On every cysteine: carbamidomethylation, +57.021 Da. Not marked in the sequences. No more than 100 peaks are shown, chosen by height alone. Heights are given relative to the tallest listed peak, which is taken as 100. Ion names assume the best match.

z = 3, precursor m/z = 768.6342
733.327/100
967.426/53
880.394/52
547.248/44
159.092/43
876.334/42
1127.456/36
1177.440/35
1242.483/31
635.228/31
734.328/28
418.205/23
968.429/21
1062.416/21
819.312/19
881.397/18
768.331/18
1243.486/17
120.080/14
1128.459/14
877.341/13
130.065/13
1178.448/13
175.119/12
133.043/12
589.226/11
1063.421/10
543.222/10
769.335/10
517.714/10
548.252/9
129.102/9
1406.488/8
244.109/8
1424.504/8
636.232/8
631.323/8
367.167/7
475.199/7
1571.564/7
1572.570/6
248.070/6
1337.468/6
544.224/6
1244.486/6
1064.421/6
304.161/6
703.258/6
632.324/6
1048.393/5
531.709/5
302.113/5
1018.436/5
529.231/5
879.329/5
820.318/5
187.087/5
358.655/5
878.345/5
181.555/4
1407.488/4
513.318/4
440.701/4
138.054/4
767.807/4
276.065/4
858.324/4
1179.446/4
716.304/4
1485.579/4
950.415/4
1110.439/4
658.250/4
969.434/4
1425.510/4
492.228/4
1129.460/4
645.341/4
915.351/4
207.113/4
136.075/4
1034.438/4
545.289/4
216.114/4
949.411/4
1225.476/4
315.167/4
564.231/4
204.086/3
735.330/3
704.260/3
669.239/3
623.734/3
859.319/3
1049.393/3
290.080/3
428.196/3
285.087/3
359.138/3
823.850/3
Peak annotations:
ion	m/z
y1	175.119
y2	304.161
y3	418.205
y4	547.248
y5	733.327
y5++	367.167
y6	880.394
y6++	440.701
y7	967.426
y8	1127.456
y8++	564.231
y9	1242.483
y11	1485.579
y14++	915.351
b3	315.167
b4	475.199
b5	635.228
b7	819.312
b8	876.334
b9	1062.416
b9++	531.709
b10	1177.440
b10++	589.226
b11	1337.468
b11++	669.239
b12	1424.504
b13	1571.564
b14++	879.329
y4-H2O	529.231
y5-NH3	716.304
y5-NH3++	358.655
y7-H2O	949.411
y8-NH3	1110.439
b8-H2O	858.324
b12-H2O	1406.488
internal GW-CO	216.114
internal GW	244.109
internal CS	248.070
internal DC	276.065
internal EC	290.080
internal WD	302.113
internal PSGW	428.196
internal PSGWD	543.222
immonium F	120.080
immonium C(cam)	133.043
immonium W	159.092
internal PSGWD isotope	544.224
y4 isotope	548.252
b5 isotope	636.232
y5 isotope	734.328
y5 2nd isotope	735.330
b7 isotope	820.318
b8-H2O isotope	859.319
b8 isotope	877.341
b8 2nd isotope	878.345
y6 isotope	881.397
y7-H2O isotope	950.415
y7 isotope	968.429
y7 2nd isotope	969.434
b9 isotope	1063.421
b9 2nd isotope	1064.421
y8 isotope	1128.459
y8 2nd isotope	1129.460
b10 isotope	1178.448
b10 2nd isotope	1179.446
y9 isotope	1243.486
y9 2nd isotope	1244.486
b12-H2O isotope	1407.488
b12 isotope	1425.510
b13 isotope	1572.570
Rank 1: KGECCPSGWDCSFWENER
Estimated probability: 0.99
Elemental formula: C96H134N28O33S3
Backbone bonds with an ion: 14 of 17
Precursor neutral mass: 2302.881 Da
Stretches of unproven order: K1-E3, P6-S7

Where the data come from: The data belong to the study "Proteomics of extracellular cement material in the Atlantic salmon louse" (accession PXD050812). Sample: Lepeophtheirus salmonis. Sample conditions: material: cement (egg string material); time: adult female; extract: SDS-PAGE gel band at 100 kDa. The proteins were cleaved with trypsin. Mass spectrometer Orbitrap Eclipse, fragmentation HCD.